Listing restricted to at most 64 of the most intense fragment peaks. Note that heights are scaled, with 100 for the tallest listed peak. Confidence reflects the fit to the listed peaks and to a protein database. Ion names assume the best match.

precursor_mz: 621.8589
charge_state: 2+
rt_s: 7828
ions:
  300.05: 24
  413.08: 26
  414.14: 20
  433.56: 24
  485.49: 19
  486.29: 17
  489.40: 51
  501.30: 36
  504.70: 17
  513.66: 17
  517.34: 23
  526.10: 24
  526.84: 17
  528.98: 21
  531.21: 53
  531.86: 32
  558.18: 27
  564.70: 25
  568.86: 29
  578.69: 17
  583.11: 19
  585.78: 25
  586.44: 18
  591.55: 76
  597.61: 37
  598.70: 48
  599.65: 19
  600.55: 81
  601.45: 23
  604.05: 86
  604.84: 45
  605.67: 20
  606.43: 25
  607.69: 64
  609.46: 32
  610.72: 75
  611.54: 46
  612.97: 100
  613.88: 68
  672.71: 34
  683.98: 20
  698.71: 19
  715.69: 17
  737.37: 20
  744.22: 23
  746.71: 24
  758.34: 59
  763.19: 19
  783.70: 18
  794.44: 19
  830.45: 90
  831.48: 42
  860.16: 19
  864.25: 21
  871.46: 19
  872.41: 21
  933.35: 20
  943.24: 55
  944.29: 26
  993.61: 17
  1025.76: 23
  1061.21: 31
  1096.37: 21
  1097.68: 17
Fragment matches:
489.40: y5
830.45: y8 +NNL
943.24: y9 +I
528.98: y10++ +L
586.44: y11++ +D
300.05: b3 +ADL
413.08: b4 +I
1096.37: b11
737.37: b7-NH3
612.97: prec-H2O++
831.48: y8 13C
944.29: y9 13C
Proposed peptides:
* ADLINNLGTIAK	0.90
Modifications: none | Calculated mass: 1241.6980 Da | Error: +4.3 ppm | Bond coverage: 6 of 11 | Stretches of unproven order: N5-L7, G8-A11

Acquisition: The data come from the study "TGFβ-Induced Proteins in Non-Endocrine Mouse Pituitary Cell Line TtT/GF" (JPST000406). Sample species: Mus musculus. The digest was prepared with trypsin. Recorded on LTQ Orbitrap. Fragment masses are of low resolution, good to about 0.5 m/z.